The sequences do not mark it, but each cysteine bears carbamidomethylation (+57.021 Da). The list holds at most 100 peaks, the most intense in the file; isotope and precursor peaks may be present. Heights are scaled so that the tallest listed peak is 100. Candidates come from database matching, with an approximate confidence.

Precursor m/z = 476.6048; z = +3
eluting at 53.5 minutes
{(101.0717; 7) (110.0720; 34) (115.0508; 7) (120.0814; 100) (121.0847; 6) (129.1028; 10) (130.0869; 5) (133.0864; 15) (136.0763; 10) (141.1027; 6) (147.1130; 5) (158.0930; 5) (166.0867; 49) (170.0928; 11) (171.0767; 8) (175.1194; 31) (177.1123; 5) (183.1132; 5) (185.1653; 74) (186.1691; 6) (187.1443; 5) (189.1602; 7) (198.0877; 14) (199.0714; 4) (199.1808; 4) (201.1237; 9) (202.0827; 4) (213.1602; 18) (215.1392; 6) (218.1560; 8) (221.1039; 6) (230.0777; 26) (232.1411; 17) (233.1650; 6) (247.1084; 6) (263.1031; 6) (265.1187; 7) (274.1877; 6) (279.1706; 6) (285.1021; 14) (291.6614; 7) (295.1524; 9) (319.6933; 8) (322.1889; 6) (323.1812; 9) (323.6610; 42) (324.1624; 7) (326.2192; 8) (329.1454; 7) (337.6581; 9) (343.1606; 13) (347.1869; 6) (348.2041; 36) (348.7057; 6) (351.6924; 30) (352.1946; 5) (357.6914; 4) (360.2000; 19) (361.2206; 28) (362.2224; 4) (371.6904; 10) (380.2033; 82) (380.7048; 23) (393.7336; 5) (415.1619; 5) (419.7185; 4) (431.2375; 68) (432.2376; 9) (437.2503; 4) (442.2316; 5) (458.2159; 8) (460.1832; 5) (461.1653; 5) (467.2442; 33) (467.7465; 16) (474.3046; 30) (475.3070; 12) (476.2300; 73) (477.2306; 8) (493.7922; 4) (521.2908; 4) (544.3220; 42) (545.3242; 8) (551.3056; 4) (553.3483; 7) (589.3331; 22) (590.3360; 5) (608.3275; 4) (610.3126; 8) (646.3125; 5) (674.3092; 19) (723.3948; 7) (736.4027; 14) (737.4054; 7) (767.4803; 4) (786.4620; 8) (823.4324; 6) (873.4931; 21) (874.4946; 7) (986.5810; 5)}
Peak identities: 175.1194 is y1, 232.1411 is y2, 360.2000 is y3, 431.2375 is y4, 544.3220 is y5, 786.4620 is y6, 393.7336 is y6^2+, 873.4931 is y7, 437.2503 is y7^2+, 986.5810 is y8, 493.7922 is y8^2+, 551.3056 is y9^2+, 608.3275 is y10^2+, 213.1602 is b2, 442.2316 is b4, 158.0930 is y1-NH3, 185.1653 is a2, 329.1454 is internal-VND, 343.1606 is internal-NDL, 101.0717 is imm Q, 186.1691 is a2 isotope, 432.2376 is y4 isotope, 545.3242 is y5 isotope, 874.4946 is y7 isotope
Best hit: LVNDLSK[GG]IAQGR
Conf.: 0.99
Alternatives: none in contention
PTMs: a diglycine remnant of ubiquitin on K7 | Calculated mass: 1426.7892 Da | Precursor mass error: +2.3 ppm | Matched intensity: 27% | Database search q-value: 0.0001

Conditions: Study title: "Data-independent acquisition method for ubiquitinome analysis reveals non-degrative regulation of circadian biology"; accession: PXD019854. The material is from Homo sapiens. Experimental condition: strain: U2OS; material: cells; treatment: MG132 (proteasome inhibitor); dose: 10 µM; time: 4 h; medium: DMEM with 10% fetal bovine serum; extract: diGly (K-ε-GG) antibody enrichment; fraction: pool P1. enzyme=trypsin. Spectra from Q Exactive, fragmentation method HCD.